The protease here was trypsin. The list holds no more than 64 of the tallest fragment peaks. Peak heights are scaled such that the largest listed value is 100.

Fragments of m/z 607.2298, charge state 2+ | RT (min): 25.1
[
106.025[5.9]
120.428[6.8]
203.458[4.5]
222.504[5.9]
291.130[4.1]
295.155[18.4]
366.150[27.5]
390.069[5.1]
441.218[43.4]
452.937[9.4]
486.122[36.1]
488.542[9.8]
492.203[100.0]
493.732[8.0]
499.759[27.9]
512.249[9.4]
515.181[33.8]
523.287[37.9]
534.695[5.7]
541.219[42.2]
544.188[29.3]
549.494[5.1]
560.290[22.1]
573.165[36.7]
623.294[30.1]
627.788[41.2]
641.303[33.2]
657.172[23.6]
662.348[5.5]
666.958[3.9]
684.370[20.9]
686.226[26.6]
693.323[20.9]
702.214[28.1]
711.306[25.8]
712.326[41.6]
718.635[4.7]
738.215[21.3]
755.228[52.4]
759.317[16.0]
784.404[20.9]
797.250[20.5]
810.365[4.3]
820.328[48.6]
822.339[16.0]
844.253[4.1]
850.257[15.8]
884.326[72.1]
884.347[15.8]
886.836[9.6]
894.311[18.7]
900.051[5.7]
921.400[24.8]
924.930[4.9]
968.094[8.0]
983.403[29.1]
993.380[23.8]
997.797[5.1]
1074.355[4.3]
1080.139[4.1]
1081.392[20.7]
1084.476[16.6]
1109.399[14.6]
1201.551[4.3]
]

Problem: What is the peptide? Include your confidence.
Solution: DDVY(ph)EAFM(ox)K
Chance of being right: 99%

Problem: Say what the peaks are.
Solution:
  492.203 y7(2+)
  884.326 y6
  755.228 b6-H2O
  820.328 y6-CH4SO
  441.218 y3
  573.165 b4
  641.303 y5
  623.294 y5-H2O
  983.403 y7
  702.214 b5
  366.150 internal AFM(ox)
  1081.392 y8-NH3
  512.249 y4

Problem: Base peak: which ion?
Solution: The signal at m/z 492.203 is annotated y7(2+): the last 7 residues (VYEAFMK), charge 2+.

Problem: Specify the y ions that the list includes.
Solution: y3, y4, y5, y6 and y7.

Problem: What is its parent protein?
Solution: WW domain-binding protein 11 (WBP11, Q9Y2W2), residues 627 to 635.

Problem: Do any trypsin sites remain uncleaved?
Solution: Missed cleavages: none.